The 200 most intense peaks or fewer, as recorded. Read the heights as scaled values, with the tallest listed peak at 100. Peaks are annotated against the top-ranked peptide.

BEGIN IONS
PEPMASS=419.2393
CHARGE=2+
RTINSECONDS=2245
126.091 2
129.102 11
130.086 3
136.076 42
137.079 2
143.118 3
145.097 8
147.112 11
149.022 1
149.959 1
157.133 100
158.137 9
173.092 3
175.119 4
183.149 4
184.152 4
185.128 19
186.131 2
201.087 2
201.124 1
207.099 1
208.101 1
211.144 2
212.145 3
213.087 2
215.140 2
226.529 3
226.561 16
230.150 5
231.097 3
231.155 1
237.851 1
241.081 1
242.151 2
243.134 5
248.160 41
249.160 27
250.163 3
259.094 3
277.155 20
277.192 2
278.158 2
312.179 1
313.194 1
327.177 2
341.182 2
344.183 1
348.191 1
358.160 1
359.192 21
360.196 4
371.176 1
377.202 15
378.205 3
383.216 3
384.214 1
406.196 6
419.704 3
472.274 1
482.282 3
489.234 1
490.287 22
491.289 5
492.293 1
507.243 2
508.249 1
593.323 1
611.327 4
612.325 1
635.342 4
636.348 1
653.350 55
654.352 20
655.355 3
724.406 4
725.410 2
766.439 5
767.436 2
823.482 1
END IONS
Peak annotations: 129.102 -> y1-H2O; 130.086 -> y1-NH3; 136.076 -> Y immonium; 137.079 -> Y immonium isotope; 147.112 -> y1; 157.133 -> a2; 158.137 -> a2 isotope; 185.128 -> b2; 186.131 -> b2 isotope; 213.087 -> internal ET-H2O; 215.140 -> internal LE-CO; 230.150 -> y2-H2O; 231.097 -> internal ET; 231.155 -> y2-H2O isotope; 243.134 -> internal LE; 248.160 -> y2; 249.160 -> internal LY-CO; 250.163 -> internal LY-CO isotope; 277.155 -> internal LY; 278.158 -> internal LY isotope; 327.177 -> y5++; 344.183 -> internal LET; 348.191 -> b3; 359.192 -> y3-H2O; 360.196 -> y3-H2O isotope; 377.202 -> y3; 378.205 -> y3 isotope; 406.196 -> internal YLE; 472.274 -> y4-H2O; 490.287 -> y4; 491.289 -> y4 isotope; 492.293 -> y4 2nd isotope; 507.243 -> internal YLET; 508.249 -> internal YLET isotope; 635.342 -> y5-H2O; 636.348 -> y5-H2O isotope; 653.350 -> y5; 654.352 -> y5 isotope; 655.355 -> y5 2nd isotope; 766.439 -> y6; 767.436 -> y6 isotope
Match: ALYLETK
Probability: 0.99
Modified residues: none | Calculated mass: 836.4644 Da | Error: -0.4 ppm | Intensity explained: 83% | Bond coverage: 6 of 6 | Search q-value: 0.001 | From protein: Peptidase M55 (CBS1_07985, A0ABX5QTF9) | Protein positions: 172-178 | Organism: Fervidobacterium changbaicum | Neutral mass: 836.464 Da

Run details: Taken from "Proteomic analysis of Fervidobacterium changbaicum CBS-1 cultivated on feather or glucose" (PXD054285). Taxonomy: Fervidobacterium changbaicum. Experimental condition: strain: CBS-1; genome: CP026721. Protease for the digest: trypsin. What were the spectra measured on? Orbitrap Exploris 480.